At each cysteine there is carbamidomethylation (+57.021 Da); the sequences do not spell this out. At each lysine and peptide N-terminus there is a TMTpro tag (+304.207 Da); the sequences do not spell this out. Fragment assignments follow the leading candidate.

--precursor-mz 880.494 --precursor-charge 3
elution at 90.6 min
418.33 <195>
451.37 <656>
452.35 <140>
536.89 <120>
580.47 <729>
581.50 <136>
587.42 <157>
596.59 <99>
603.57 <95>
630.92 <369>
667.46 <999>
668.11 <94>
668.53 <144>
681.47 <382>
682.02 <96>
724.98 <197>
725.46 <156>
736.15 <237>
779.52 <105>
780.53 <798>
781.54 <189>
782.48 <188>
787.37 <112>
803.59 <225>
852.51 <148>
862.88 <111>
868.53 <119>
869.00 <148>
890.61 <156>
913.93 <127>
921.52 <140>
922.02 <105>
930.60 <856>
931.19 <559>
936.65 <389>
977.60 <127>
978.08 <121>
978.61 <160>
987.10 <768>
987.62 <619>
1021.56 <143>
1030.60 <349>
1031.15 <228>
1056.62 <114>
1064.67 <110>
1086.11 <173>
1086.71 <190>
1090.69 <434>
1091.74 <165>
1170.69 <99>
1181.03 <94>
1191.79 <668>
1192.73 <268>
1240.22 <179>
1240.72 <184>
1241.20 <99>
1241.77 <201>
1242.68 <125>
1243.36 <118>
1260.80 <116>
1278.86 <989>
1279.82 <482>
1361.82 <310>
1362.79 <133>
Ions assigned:
y1: 451.37
y2: 580.47
y3: 667.46
y4: 780.53
y6: 936.65
y7: 1064.67
y10: 1361.82
y10(2+): 681.47
y11(2+): 724.98
b1: 418.33
b3: 603.57
b5: 803.59
b6: 890.61
b7: 977.60
b8: 1090.69
b9: 1191.79
b10: 1278.86
b14(2+): 852.51
b16(2+): 930.60
b17(2+): 987.10
b18(2+): 1030.60
b10-H2O: 1260.80
b10-H2O(2+): 630.92
b13-H2O(2+): 779.52
b16-H2O(2+): 921.52
b17-H2O(2+): 978.08
b19-H2O(2+): 1086.11
y1 13C: 452.35
y2 13C: 581.50
y4 13C: 781.54
b8 13C: 1091.74
b9 13C: 1192.73
b10 13C: 1279.82
y10 13C: 1362.79
Call: IGQSLSSLTSPAEQGVLSEK
Probability: 0.99
Not ruled out: none
Mods: only the fixed ones | Elemental formula: C102[13C]14H197N25[15N]4O39 | Theoretical neutral mass: 2638.4675 Da | Explained intensity: 70% | Precursor neutral mass: 2638.460 Da

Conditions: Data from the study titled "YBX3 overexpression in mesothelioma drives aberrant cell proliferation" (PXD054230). This sample is of Homo sapiens origin. Sample details: material: cultured cells; extract: OOPS interface (RNA-bound proteins); mixed conditions: mesothelioma patient-derived cell lines 7T, 8T, 13T and healthy primary control cells. Enzymatic digestion was performed using trypsin. Fragmentation by CID; spectra measured on Orbitrap Fusion Lumos. The fragment scans are low resolution (about ±0.5 m/z).